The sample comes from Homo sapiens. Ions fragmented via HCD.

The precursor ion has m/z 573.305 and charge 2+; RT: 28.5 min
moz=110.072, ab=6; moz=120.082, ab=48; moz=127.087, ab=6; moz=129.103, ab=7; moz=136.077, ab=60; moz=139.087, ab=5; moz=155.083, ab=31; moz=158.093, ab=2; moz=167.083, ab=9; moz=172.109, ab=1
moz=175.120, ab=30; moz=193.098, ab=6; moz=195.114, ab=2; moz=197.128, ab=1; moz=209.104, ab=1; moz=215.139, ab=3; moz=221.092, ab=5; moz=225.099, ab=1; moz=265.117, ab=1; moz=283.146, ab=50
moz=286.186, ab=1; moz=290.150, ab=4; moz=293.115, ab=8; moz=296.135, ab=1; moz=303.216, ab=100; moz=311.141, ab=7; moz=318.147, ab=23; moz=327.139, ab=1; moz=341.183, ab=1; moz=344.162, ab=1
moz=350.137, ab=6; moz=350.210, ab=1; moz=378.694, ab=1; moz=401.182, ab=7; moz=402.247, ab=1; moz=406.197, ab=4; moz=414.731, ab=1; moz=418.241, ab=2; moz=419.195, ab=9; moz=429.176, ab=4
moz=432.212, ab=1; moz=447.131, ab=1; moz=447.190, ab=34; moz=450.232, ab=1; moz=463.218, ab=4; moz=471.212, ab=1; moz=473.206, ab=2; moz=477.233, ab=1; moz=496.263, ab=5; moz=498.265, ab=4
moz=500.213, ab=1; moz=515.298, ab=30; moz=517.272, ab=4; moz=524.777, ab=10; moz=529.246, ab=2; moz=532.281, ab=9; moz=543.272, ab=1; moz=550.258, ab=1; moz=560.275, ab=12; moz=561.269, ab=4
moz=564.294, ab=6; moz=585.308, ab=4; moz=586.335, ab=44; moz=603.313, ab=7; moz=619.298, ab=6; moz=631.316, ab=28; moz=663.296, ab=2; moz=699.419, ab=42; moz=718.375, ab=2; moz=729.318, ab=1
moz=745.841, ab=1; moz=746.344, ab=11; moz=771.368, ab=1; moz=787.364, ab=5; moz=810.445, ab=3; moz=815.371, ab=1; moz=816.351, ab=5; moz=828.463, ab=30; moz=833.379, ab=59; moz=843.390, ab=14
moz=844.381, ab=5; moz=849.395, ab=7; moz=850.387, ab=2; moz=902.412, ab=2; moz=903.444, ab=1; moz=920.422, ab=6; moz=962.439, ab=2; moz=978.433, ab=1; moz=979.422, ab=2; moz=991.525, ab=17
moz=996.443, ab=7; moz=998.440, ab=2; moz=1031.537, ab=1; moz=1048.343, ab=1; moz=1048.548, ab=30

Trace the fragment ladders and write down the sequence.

The neutral mass of the precursor (m/z 573.305, 2+) is 1144.595 Da.

From the C-terminus, the y series, with water plus one proton (19.018) as its origin:
y1 175.120: +156.102 = R
y2 303.216: +128.096 = K
y3 418.241: +115.025 = D
y4 515.298: +97.057 = P
y5 586.335: +71.037 = A
y6 699.419: +113.084 = L/I
y7 828.463: +129.044 = E
y8 991.525: +163.062 = Y
y9 1048.548: +57.023 = G
The gap from the last y ion to the whole peptide (MH+) is 97.05, which corresponds to P

b ladder as read from the N-terminus, with a proton (1.007) as the base:
b2 155.083: +154.076 = possibly G + P (order not shown)
b3 318.147: +163.064 = Y
b4 447.190: +129.043 = E
b5 560.275: +113.085 = L/I
b6 631.316: +71.041 = A
b8 843.390: +212.074 = possibly D + P (order not shown)
Step from the last b ion to MH+ less water: 284.20 = possibly K + R (order not shown)

The matching sequence is PGYELAPDKR, which has a calculated mass of 1144.588 Da. The steps do not tell L from I, so the letters chosen there are not shown by the ladders.

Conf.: almost certain
Annotated peaks: 303.216 y2; 136.077 Imm-Y; 586.335 y5; 699.419 y6; 447.190 b4; 155.083 b2; 828.463 y7; 515.298 y4; 1048.548 y9; 175.120 y1; 631.316 b6; 318.147 b3; 991.525 y8; 843.390 b8; 560.275 b5; 524.777 y9++; 419.195 a4; 532.281 a5; 293.115 int. YE; 603.313 a6; 350.137 int. GYE; 564.294 precursor-H2O++; 193.098 int. GY-CO; 127.087 a2; 221.092 int. GY; 496.263 y8++; 290.150 a3; 406.197 int. YEL; 498.265 y4-NH3; 429.176 b4-H2O; 463.218 int. GYEL; 810.445 y7-H2O; 158.093 y1-NH3; 418.241 y3; 286.186 y2-NH3; 341.183 int. PDK; 414.731 y7++; 350.210 y6++